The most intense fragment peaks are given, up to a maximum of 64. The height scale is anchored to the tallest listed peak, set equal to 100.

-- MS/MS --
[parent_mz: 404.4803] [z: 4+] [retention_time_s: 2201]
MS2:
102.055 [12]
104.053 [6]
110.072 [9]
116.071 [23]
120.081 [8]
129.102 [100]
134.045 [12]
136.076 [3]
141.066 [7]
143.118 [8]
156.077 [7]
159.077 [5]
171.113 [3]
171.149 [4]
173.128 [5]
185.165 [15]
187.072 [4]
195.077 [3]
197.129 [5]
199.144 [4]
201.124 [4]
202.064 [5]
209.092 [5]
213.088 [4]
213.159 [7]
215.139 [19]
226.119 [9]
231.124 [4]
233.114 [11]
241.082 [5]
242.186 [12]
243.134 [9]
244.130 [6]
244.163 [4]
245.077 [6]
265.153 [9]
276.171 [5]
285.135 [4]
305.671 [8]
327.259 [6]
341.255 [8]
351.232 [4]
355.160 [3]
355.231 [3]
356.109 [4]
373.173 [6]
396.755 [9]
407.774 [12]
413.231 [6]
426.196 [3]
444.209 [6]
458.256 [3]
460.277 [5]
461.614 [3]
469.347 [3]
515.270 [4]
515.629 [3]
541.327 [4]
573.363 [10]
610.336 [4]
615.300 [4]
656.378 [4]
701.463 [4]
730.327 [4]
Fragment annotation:
134.045,y1
102.055,imm. E
407.774,y7^2
233.114,y2
573.363,y5
444.209,b4
460.277,y4
159.077,a2
351.232,y6^2
187.072,b2
701.463,y6
426.196,b4-18
Peptide candidates: {"ADKEIEDLKIKVVD": "high"}
Molecular formula: C71H123N17O25; Monoisotopic mass: 1613.8876 Da; Mass error: +2.8 ppm; Bond coverage: 8 of 13; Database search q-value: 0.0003; From protein: Troponin I (B9VJM2); Residues: 85-98; Order not shown by the fragments: A1-D2, K3-E4, I5-D7, K11-V12

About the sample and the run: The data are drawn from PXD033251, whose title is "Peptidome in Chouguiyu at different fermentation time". The origin of the sample is Siniperca chuatsi. The study profiles the peptidome of Chouguiyu, a traditional fermented mandarin fish, after 0, 4 and 8 days of fermentation, with three samples per time point. It aims to identify ACE inhibitory peptides, their precursor proteins, and the microbes whose proteases may form them. Sample details: material: fermented fish (Chouguiyu); treatment: spontaneous fermentation; time: 8 days fermentation; extract: peptide extract (0.01 M HCl, ethanol deproteinised). The spectra come from peptides that were not subjected to protease digestion. Instrument: Q Exactive HF; fragmentation: HCD.